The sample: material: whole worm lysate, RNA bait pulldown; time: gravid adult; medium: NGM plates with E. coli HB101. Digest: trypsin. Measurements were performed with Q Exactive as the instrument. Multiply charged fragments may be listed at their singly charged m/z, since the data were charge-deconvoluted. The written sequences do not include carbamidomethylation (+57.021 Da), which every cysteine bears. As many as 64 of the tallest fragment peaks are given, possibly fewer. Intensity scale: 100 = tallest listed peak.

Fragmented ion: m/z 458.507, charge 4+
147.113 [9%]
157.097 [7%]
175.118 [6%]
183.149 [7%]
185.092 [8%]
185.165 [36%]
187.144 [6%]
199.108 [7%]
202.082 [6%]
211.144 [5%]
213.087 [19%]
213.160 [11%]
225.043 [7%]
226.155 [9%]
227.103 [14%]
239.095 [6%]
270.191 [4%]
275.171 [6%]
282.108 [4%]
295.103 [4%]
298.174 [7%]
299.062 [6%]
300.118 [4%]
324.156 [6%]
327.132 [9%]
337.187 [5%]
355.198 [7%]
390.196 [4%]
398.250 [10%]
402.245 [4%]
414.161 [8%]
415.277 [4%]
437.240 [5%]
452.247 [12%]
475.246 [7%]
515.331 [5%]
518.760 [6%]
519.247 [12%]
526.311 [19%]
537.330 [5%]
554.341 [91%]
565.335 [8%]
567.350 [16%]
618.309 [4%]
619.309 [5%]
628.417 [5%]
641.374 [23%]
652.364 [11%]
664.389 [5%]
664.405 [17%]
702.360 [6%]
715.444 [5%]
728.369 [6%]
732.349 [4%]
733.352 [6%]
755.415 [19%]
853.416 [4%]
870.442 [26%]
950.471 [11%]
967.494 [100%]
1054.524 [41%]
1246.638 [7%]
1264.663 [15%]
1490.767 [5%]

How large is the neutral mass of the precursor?
Using (m/z − 1.00728) × 4, the mass is 1829.999 Da.

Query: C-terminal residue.
Lysine (K)

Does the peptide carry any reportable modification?
Negative.

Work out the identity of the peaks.
m/z 147.113: y1 +K
m/z 554.341: y5
m/z 641.374: y6 +S
m/z 755.415: y7 +N
m/z 870.442: y8 +D
m/z 967.494: y9 +P
m/z 1054.524: y10 +S
m/z 1264.663: y12 +PL
m/z 1490.767: y14 +PE
m/z 213.160: b2 +VI
m/z 567.350: b5 +KPE
m/z 664.405: b6 +P
m/z 853.416: y8-NH3
m/z 950.471: y9-NH3
m/z 475.246: y9-H2O^2
m/z 518.760: y10-H2O^2
m/z 211.144: b4-NH3^2
m/z 275.171: b5-H2O^2
m/z 185.165: a2
m/z 157.097: internal SP-CO
m/z 185.092: internal SP
m/z 199.108: internal PE-CO
m/z 202.082: internal NS
m/z 213.087: internal PD
m/z 226.155: internal KP
m/z 227.103: internal PE
m/z 282.108: internal SPD-H2O
m/z 298.174: internal PLS
m/z 300.118: internal SPD
m/z 324.156: internal PEP
m/z 327.132: internal PDN
m/z 337.187: internal KPE-H2O
m/z 355.198: internal KPE
m/z 414.161: internal SPDN
m/z 437.240: internal PEPL
m/z 452.247: internal KPEP

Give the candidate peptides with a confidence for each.
1. VIKPEPLSPDNSPPRGK, 99%

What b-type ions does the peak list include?
b2, b5 and b6.

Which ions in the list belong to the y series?
y1, y5, y6, y7, y8, y9, y10, y12 and y14.

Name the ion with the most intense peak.
m/z 967.494 is identified as y9, representing the last 9 residues (PDNSPPRGK), charge 1+.

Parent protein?
BUD13 homolog (bud-13, P30640), residues 92 to 108.